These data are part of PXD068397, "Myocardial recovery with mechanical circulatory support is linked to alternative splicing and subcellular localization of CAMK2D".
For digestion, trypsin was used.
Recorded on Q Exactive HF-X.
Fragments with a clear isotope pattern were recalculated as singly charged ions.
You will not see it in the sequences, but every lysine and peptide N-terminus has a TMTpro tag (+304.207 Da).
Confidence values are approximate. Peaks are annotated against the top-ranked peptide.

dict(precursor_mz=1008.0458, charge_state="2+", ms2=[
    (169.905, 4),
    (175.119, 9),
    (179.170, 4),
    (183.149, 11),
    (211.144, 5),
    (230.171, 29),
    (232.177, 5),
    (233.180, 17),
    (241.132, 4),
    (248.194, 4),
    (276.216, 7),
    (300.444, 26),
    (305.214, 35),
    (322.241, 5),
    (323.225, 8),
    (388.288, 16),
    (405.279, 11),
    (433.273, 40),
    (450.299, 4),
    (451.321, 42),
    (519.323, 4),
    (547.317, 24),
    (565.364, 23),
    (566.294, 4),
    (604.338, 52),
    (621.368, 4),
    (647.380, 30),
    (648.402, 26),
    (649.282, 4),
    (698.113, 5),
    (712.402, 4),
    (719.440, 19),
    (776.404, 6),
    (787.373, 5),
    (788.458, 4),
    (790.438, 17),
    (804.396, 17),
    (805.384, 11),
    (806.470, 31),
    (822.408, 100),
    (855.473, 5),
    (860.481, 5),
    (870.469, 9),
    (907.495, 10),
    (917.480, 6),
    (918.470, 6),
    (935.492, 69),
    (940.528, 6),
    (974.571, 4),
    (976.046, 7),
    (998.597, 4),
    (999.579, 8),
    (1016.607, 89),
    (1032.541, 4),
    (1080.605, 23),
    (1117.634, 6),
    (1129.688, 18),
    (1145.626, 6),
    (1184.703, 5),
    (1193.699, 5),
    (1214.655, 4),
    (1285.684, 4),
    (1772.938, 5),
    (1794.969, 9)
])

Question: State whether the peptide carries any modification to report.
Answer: Yes, the peptide carries dioxidation on W4 and oxidation on M10.

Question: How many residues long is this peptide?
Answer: Length: 12 residues.

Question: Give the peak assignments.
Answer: {"451.321": "y(1)", "565.364": "y(2)", "712.402": "y(3)", "870.469": "y(5)", "1080.605": "y(7)", "1193.699": "y(8)", "433.273": "b(1)", "547.317": "b(2)", "604.338": "b(3)", "822.408": "b(4)", "935.492": "b(5)", "1032.541": "b(6)", "1145.626": "b(7)", "648.402": "y(3)-CH4SO", "719.440": "y(4)-CH4SO", "806.470": "y(5)-CH4SO", "1016.607": "y(7)-CH4SO", "1129.688": "y(8)-CH4SO", "804.396": "b(4)-H2O", "805.384": "b(4)-NH3", "917.480": "b(5)-H2O", "918.470": "b(5)-NH3", "1214.655": "b(8)-H2O", "1285.684": "b(9)-H2O", "405.279": "a(1)", "519.323": "a(2)", "907.495": "a(5)", "1117.634": "a(7)", "976.046": "p-CH4SO^2", "183.149": "internal LP-CO", "211.144": "internal LP", "305.214": "intact tag"}

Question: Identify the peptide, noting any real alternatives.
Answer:
1) QNGW[+31.9898]LPISAM[+15.9949]NK: strong

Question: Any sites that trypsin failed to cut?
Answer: There are none.